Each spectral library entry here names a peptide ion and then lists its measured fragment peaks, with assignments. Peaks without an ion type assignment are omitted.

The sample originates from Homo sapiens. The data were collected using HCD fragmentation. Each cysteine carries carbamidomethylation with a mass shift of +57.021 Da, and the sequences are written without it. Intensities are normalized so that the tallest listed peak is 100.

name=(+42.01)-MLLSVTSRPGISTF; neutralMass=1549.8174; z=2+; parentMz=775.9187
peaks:
[1264.698,11] <y12>
[1197.667,9] <b11>
[1169.679,11] <a11>
[1151.609,68] <y11>
[1133.599,5] <y11-18>
[1064.576,27] <y10>
[965.508,71] <y9>
[947.498,2] <y9-18>
[930.510,44] <b8>
[902.518,8] <a8>
[864.463,32] <y8>
[621.326,34] <y6>
[568.320,10] <b5-18>
[487.257,9] <b4>
[469.249,33] <b4-18>
[400.227,25] <b3>
[355.198,6] <PGIS internal>
[354.165,4] <y3>
[314.208,7] <LLS internal>
[296.197,26] <LLS-18 internal>
[287.143,100] <b2>
[268.166,12] <PGI internal>
[267.134,10] <y2>
[258.145,5] <GIS internal>
[240.134,3] <GIS-18 internal>
[227.176,6] <LL internal>
[201.124,14] <LS internal>
[199.181,10] <LL-28 internal>
[189.087,16] <TS internal>
[183.113,4] <LS-18 internal>
[174.059,6] <b1>
[173.129,7] <LS-28 internal>
[171.112,8] <GI internal>
[171.077,4] <TS-18 internal>
[166.086,10] <y1>
[161.092,7] <TS-28 internal>
[155.082,16] <PG internal>
[146.064,4] <a1>
[120.081,32] <Imm-F>
$$$$
Match confidence: 99%

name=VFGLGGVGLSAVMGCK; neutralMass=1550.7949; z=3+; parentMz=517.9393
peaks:
[922.447,20] <y9>
[904.439,6] <y9-18>
[865.420,7] <y8>
[752.342,69] <y7>
[687.383,12] <b8>
[669.373,16] <b8-18>
[665.311,32] <y6>
[659.385,8] <a8>
[630.359,7] <b7>
[602.362,5] <a7>
[594.273,53] <y5>
[531.296,18] <b6>
[513.279,6] <b6-18>
[503.298,21] <a6>
[495.205,100] <y4>
[364.165,82] <y3>
[349.100,14] <MGC internal>
[307.143,36] <y2>
[304.165,20] <b3>
[289.131,6] <y2-18>
[285.158,9] <GLGG internal>
[271.141,11] <GGVG internal>
[258.145,19] <GLS internal>
[247.144,20] <b2>
[240.134,14] <GLS-18 internal>
[231.116,5] <VM internal>
[228.134,11] <GLG internal>
[219.149,53] <a2>
[218.059,10] <GC internal>
[214.118,6] <GGV internal>
[205.097,6] <FG internal>
[203.121,6] <VM-28 internal>
[201.123,13] <LS internal>
[183.113,10] <LS-18 internal>
[173.128,21] <LS-28 internal>
[171.113,17] <GL internal>
[159.076,16] <SA internal>
[147.113,32] <y1>
[143.118,50] <GL-28 internal>
[133.043,14] <Imm-C(cam)>
[131.081,17] <SA-28 internal>
[130.086,16] <y1-17>
[129.102,39] <y1-18>
[120.081,99] <Imm-F>
[104.053,11] <Imm-M>
$$$$
Match confidence: 99%

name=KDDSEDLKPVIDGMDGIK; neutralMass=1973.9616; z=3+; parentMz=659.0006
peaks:
[1044.543,38] <y10>
[1026.530,6] <y10-18>
[947.496,7] <y9>
[931.451,4] <b8>
[924.456,6] <y17^2 isotope>
[923.954,4] <y17^2>
[906.440,11] <b17-17^2>
[857.416,8] <y16-18^2>
[848.422,24] <y8>
[808.918,3] <y15^2>
[803.348,4] <b7>
[765.394,6] <y14^2>
[735.336,19] <y7>
[620.310,17] <y6>
[564.285,3] <b10^2>
[522.774,16] <y10^2>
[432.249,3] <y4>
[425.241,4] <PVID internal>
[317.220,16] <y3>
[260.199,14] <y2>
[242.188,6] <y2-18>
[147.113,21] <y1>
[130.087,12] <y1-17>
[129.103,100] <y1-18>
$$$$
Match confidence: 99%

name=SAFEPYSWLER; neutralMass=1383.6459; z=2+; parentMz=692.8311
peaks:
[1226.588,4] <y9>
[1079.517,12] <y8>
[950.474,100] <y7>
[853.420,8] <y6>
[690.354,10] <y5>
[603.318,3] <y4>
[475.739,24] <y7^2>
[417.241,3] <y3>
[417.171,2] <b4-18>
[348.153,2] <AFE internal>
[306.145,17] <b3>
[277.118,19] <FE internal>
[261.122,9] <PY internal>
[249.125,6] <FE-28 internal>
[233.128,4] <PY-28 internal>
[175.118,4] <y1>
[159.076,7] <b2>
[136.075,8] <Imm-Y>
[131.081,5] <a2>
[120.081,43] <Imm-F>
$$$$
Match confidence: 99%